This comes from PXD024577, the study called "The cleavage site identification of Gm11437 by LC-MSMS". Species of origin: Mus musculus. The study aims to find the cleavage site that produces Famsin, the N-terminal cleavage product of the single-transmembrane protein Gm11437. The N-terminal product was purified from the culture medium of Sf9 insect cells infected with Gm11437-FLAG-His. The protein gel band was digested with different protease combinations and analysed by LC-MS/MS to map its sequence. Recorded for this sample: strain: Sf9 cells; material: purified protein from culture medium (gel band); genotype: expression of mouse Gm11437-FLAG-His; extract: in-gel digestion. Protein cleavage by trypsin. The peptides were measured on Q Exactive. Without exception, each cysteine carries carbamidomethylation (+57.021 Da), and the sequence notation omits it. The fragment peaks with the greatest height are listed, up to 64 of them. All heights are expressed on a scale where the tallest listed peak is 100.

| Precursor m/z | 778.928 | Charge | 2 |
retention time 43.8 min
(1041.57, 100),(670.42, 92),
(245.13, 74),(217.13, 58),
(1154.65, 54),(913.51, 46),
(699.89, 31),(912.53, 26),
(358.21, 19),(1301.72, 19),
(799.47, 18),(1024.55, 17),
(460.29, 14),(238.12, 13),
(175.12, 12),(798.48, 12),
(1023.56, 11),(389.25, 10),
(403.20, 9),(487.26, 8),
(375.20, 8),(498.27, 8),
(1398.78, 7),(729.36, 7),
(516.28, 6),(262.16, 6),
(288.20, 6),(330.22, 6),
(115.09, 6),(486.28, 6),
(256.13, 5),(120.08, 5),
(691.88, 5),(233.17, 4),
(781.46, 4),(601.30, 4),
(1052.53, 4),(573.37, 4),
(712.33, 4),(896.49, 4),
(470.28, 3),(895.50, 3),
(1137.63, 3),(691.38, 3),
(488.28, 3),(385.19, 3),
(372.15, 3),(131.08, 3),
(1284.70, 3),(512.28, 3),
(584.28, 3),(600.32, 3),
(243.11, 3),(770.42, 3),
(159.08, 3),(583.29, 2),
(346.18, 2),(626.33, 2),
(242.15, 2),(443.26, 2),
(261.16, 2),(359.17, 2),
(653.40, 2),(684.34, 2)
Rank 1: GTPFIQN(deam)QPIATLR 55% / GTPFIQNQ(deam)PIATLR 40%
Source protein: Uncharacterized protein C17orf78 homolog (Gm11437, Q5QR91); Position in protein: 59-72; Species: Mus musculus; Precursor neutral mass: 1555.841 Da
Peak identities (top candidate): [(120.08, "F immonium"), (131.08, "a2"), (159.08, "b2"), (175.12, "y1"), (217.13, "internal-PF-CO"), (233.17, "internal-FI-CO"), (238.12, "b3-H2O"), (242.15, "internal-IQ"), (245.13, "internal-PF"), (256.13, "b3"), (261.16, "internal-FI"), (288.20, "y2"), (346.18, "internal-TPF"), (358.21, "internal-PFI"), (372.15, "internal-QN(deam)Q"), (375.20, "a4"), (385.19, "b4-H2O"), (389.25, "y3"), (403.20, "b4"), (443.26, "y4-NH3"), (460.29, "y4"), (498.27, "b5-H2O"), (512.28, "y9-H2O^2"), (516.28, "b5"), (573.37, "y5"), (601.30, "internal-PFIQN(deam)"), (626.33, "b6-H2O"), (653.40, "y6-NH3"), (670.42, "y6"), (691.38, "y12-NH3^2"), (691.88, "y12-NH3^2 M+1"), (699.89, "y12^2"), (729.36, "internal-PFIQN(deam)Q"), (770.42, "parent-NH3^2"), (781.46, "y7-NH3"), (798.48, "y7"), (895.50, "y8-H2O"), (896.49, "y8-H2O M+1"), (913.51, "y8"), (1023.56, "y9-H2O"), (1024.55, "y9-NH3"), (1041.57, "y9"), (1137.63, "y10-NH3"), (1154.65, "y10"), (1284.70, "y11-NH3"), (1301.72, "y11"), (1398.78, "y12")]